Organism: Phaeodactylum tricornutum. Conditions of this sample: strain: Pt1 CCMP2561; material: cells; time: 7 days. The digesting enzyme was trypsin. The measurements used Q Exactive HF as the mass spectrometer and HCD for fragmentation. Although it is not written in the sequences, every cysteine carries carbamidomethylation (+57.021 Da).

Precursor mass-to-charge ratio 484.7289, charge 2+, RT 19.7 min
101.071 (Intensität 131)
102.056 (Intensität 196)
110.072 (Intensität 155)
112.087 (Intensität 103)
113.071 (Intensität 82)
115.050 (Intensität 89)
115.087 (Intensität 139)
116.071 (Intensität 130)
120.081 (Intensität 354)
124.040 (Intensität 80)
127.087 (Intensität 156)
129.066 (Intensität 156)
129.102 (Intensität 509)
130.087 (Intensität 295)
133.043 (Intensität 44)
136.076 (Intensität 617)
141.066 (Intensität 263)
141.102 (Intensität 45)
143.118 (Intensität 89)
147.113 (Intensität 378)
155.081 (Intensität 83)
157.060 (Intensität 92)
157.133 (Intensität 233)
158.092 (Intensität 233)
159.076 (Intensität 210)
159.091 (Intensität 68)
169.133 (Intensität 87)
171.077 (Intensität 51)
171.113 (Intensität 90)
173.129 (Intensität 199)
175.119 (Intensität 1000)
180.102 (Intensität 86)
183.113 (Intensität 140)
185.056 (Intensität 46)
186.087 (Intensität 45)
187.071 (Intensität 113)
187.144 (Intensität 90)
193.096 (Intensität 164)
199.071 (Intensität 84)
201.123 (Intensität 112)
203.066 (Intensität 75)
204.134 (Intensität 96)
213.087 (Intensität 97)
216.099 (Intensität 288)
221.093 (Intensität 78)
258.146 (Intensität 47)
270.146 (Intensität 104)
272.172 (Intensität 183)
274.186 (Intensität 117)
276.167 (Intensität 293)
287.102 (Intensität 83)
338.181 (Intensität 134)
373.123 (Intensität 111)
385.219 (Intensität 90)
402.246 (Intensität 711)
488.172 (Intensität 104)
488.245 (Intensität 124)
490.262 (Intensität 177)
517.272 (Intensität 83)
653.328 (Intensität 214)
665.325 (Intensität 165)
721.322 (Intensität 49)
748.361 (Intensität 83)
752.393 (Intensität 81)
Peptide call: GYLM(+15.99)PDTR (very likely, 95%)
Modifications: oxidation on M4 | Chemical formula: C41H65N11O14S | Calculated mass: 967.4433 Da | Backbone bonds with an ion: 4 of 7 | Species: Phaeodactylum tricornutum | Residues whose order the peaks leave open: G1-Y2, L3-M4, P5-D6
Identified fragments:
175.119  y1
136.076  imm Y
276.167  y2
158.092  y1-NH3
193.096  a2
488.245  y4
112.087  imm R-NH3
748.361  y6
221.093  b2